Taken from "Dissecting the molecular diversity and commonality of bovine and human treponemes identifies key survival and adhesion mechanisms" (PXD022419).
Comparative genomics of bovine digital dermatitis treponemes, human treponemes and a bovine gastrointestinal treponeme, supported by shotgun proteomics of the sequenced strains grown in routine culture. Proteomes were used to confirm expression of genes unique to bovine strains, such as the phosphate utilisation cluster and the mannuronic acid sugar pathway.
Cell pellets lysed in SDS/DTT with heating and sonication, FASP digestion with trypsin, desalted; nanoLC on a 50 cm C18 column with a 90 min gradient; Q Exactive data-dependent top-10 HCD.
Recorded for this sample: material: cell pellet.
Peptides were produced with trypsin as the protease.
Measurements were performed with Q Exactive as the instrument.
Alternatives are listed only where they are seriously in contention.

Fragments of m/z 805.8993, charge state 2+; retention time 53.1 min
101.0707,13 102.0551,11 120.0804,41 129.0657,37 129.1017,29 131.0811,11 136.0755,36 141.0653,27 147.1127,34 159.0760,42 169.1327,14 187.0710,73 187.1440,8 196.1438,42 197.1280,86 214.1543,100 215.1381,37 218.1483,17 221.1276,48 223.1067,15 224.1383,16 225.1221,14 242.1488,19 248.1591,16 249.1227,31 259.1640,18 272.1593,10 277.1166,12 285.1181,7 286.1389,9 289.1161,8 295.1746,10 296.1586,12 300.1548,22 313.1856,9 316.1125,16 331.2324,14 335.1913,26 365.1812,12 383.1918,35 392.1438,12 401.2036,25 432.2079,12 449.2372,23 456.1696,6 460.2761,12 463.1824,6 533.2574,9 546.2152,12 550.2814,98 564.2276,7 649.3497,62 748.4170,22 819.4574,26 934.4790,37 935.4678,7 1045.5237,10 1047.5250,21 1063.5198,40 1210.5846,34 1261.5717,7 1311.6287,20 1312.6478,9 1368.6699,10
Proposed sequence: GEITFEDAVVTNSTK
Reliability: almost certain
Theoretical neutral mass: 1609.7835 Da
Error: +0.3 ppm
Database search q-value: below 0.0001
Protein match: PpiC domain-containing protein (HMPREF9195_01846, A0AA87TEE2)
Residues: 252-266
Residues whose order the peaks leave open: G1-E2
Annotated peaks:
101.0707,13 [?] 102.0551,11 [imm. E] 120.0804,41 [imm. F] 129.0657,37 [?] 129.1017,29 [y1-H2O] 131.0811,11 [?] 136.0755,36 [?] 141.0653,27 [?] 147.1127,34 [y1] 159.0760,42 [a2] 169.1327,14 [?] 187.0710,73 [b2] 187.1440,8 [internal-IT-CO] 196.1438,42 [?] 197.1280,86 [internal-IT-H2O] 214.1543,100 [?] 215.1381,37 [internal-IT] 218.1483,17 [?] 221.1276,48 [internal-TF-CO] 223.1067,15 [?] 224.1383,16 [?] 225.1221,14 [?] 242.1488,19 [?] 248.1591,16 [y2] 249.1227,31 [internal-TF] 259.1640,18 [?] 272.1593,10 [a3] 277.1166,12 [internal-FE] 285.1181,7 [?] 286.1389,9 [internal-DAV] 289.1161,8 [?] 295.1746,10 [?] 296.1586,12 [?] 300.1548,22 [b3] 313.1856,9 [?] 316.1125,16 [internal-EDA] 331.2324,14 [?] 335.1913,26 [y3] 365.1812,12 [?] 383.1918,35 [b4-H2O] 392.1438,12 [internal-FED] 401.2036,25 [b4] 432.2079,12 [y4-NH3] 449.2372,23 [y4] 456.1696,6 [?] 460.2761,12 [?] 463.1824,6 [internal-FEDA] 533.2574,9 [y5-NH3] 546.2152,12 [?] 550.2814,98 [y5] 564.2276,7 [?] 649.3497,62 [y6] 748.4170,22 [y7] 819.4574,26 [y8] 934.4790,37 [y9] 935.4678,7 [?] 1045.5237,10 [y10-H2O] 1047.5250,21 [?] 1063.5198,40 [y10] 1210.5846,34 [y11] 1261.5717,7 [?] 1311.6287,20 [y12] 1312.6478,9 [?] 1368.6699,10 [?]